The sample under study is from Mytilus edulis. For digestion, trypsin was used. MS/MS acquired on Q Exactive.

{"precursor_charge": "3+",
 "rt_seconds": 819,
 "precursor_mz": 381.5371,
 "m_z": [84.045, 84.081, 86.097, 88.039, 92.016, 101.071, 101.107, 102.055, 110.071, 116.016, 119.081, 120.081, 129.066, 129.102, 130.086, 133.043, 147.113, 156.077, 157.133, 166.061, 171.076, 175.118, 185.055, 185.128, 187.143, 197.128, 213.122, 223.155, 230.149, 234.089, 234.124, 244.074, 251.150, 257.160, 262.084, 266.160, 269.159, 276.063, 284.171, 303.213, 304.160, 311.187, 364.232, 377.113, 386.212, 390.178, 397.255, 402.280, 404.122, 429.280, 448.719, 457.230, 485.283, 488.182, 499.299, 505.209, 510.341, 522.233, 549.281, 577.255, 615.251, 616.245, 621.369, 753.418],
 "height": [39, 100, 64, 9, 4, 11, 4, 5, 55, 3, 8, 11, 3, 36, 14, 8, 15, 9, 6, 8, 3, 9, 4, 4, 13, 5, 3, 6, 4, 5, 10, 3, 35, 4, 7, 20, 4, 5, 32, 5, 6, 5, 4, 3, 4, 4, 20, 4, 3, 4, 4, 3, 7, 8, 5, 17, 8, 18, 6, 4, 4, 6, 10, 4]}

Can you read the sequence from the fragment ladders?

Precursor m/z 381.5371 at 3+ works out to 1141.589 Da neutral mass.

Here is the y series, read from the C-terminus and starting from water plus a proton (19.018):
y1 147.113: +128.095 = K
y2 284.171: +137.058 = H
y3 397.255: +113.084 = L/I
y4 510.341: +113.086 = L/I
y6 753.418: +243.077 = perhaps D + Q, or E + N (order unknown)
Taking the last y ion from MH+ leaves 389.18 = residues not identified by this step

Series: b; read from: N-terminus; start: a proton (1.007):
b2 230.149: +229.142 = perhaps K + T (order unknown)
b3 390.178: +160.029 = C(+57.02)
b4 505.209: +115.031 = D

From b 505.209, y 510.341 and the neutral mass: 128.05 = Q

So far the sequence reads [gap 229.142]C[+57.0215]DQLLHK, with masses in place of the unread parts. Read L as L or I.

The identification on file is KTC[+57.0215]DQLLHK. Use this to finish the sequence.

Gap 229.142 -> KT (229.143)
Calculated mass 1141.591 Da; observed 1141.589 Da.

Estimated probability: 0.99
Annotated peaks:
84.045  imm Q-NH3
84.081  imm K-NH3
86.097  imm L/I
88.039  imm D
101.071  imm Q
101.107  a1
110.071  imm H
129.102  y1-H2O
130.086  y1-NH3
133.043  imm C(cam)
147.113  y1
213.122  b2-NH3
230.149  b2
266.160  y2-H2O
284.171  y2
311.187  y5-NH3^2
364.232  LLH internal
377.113  TC[+57.0215]D internal
390.178  b3
397.255  y3
404.122  C[+57.0215]DQ internal
448.719  y7-NH3^2
457.230  y7^2
488.182  b4-NH3
505.209  b4
510.341  y4
615.251  b5-H2O
621.369  y5-NH3
753.418  y6